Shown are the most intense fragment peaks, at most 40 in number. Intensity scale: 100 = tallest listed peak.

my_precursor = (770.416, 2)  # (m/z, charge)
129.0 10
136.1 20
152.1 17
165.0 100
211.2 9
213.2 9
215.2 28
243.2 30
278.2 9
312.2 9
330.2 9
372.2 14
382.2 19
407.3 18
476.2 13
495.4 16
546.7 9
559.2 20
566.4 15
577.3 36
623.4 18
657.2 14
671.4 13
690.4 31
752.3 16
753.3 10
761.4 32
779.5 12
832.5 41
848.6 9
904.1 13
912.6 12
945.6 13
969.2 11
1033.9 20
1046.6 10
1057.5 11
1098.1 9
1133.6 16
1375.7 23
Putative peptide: none found
Precursor neutral mass: 1538.817 Da

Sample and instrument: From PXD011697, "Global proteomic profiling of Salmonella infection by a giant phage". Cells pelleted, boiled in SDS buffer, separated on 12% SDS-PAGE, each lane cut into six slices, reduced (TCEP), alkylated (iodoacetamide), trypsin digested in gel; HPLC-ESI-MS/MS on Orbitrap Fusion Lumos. Proteolytic enzyme: trypsin. MS instrument: Orbitrap Fusion Lumos. Low-resolution MS/MS; allow 0.5 m/z on fragment masses.